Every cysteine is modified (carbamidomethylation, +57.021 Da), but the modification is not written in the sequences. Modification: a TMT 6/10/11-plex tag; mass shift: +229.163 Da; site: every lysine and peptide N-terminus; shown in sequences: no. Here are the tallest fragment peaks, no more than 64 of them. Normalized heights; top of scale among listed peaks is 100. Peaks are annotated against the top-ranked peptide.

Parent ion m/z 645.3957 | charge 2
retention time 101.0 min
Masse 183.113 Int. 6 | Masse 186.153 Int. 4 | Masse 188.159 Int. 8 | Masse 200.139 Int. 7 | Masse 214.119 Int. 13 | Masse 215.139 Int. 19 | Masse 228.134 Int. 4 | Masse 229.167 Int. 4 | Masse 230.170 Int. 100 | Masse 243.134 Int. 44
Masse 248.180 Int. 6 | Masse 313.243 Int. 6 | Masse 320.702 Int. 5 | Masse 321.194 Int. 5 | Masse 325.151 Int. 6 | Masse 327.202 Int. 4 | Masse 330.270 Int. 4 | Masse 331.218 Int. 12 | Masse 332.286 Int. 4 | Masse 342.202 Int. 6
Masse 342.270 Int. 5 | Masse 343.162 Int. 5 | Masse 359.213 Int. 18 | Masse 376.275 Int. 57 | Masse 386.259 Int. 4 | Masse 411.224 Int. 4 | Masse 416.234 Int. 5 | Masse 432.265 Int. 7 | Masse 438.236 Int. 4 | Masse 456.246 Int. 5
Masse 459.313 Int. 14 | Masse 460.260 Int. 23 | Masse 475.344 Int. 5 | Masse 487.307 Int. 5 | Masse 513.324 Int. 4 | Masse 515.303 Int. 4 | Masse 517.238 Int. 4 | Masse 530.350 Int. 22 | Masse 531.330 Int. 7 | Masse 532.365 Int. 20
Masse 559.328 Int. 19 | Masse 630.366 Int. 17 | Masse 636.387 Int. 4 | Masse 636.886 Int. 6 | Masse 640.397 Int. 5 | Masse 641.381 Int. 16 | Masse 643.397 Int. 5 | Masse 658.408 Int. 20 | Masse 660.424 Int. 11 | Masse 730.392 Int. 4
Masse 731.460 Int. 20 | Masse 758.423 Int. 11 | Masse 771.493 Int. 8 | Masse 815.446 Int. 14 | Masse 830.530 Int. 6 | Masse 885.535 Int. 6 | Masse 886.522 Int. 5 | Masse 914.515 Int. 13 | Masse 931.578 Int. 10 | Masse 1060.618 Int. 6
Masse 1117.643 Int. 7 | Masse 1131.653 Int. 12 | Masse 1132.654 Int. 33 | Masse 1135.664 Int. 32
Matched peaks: 376.28 y1, 475.34 y2, 532.37 y3, 660.42 y4, 731.46 y5, 830.53 y6, 931.58 y7, 359.21 b1, 460.26 b2, 559.33 b3, 630.37 b4, 758.42 b5, 815.45 b6, 914.52 b7, 643.40 y4-17, 331.22 a1, 432.27 a2, 531.33 a3, 886.52 a7, 636.39 prec-18(2+), 636.89 prec-17(2+), 230.17 tag ion
Possible sequences:
1) ETVAQGVK - near certain, 99%
Formula: C51[13C]8H102N12[15N]2O17
Monoisotopic mass: 1288.7756 Da
Mass error: +0.9 ppm
Bond coverage: 7 of 7
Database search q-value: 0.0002
Protein: Protein SAAL1 (SAAL1, Q96ER3)
Protein positions: 414-421
Species: Homo sapiens
Neutral mass: 1288.777 Da

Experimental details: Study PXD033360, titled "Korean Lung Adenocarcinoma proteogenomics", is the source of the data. Sample source (organism): Homo sapiens. Conditions of this sample: material: lung tissue; clinical group: never-smoker lung adenocarcinoma without EGFR or ALK alteration; extract: tryptic peptides, high-pH reversed-phase fraction, global proteome; fraction: 13. The digest was prepared with trypsin. Precursors were fragmented using HCD; instrument: Q Exactive.